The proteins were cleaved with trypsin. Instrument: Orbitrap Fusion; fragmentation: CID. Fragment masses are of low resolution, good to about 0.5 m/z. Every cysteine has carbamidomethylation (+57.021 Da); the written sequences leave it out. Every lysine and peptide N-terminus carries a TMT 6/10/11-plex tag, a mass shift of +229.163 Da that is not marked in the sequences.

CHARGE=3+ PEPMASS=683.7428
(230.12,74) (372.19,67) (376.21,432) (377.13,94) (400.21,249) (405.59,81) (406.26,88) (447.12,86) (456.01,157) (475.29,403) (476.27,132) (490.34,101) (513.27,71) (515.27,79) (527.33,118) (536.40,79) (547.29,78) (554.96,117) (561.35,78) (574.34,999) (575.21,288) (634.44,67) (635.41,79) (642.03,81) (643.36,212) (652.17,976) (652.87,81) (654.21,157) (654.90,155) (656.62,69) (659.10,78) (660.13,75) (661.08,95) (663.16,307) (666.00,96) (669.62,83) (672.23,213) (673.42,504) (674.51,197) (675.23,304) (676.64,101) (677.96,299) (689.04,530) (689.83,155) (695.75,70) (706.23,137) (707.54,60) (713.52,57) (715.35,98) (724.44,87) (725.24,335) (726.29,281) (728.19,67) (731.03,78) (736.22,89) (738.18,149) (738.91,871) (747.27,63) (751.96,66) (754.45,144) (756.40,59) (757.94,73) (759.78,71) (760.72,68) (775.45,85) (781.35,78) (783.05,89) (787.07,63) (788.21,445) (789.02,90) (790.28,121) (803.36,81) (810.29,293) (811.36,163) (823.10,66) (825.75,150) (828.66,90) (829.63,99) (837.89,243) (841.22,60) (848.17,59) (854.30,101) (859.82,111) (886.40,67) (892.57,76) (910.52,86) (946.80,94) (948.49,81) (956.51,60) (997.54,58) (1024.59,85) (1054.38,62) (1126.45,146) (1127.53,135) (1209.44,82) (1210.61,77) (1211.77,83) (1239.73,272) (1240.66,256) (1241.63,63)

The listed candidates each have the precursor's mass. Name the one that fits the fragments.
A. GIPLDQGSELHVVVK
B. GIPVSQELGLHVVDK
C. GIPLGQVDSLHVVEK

Answer: A (GIPLDQGSELHVVVK). Ion types: b and y; matched: 19 for A, 7 for B and 6 for C.

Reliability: 99%
Annotated peaks: {"372.19": "a2", "376.21": "y1", "377.13": "y1 M+1", "400.21": "b2", "456.01": "b7^2", "475.29": "y2", "476.27": "y2 M+1", "490.34": "b8-18^2", "554.96": "b9-18^2", "561.35": "y8-18^2", "574.34": "y3", "575.21": "y3 M+1", "663.16": "y10^2", "673.42": "y4", "674.51": "y4 M+1", "677.96": "precursor-18^3", "689.04": "b11^2", "725.24": "b5", "788.21": "b13^2", "825.75": "y13^2", "837.89": "b14^2", "910.52": "b7", "997.54": "b8", "1126.45": "b9", "1239.73": "b10", "1240.66": "b10 M+1"}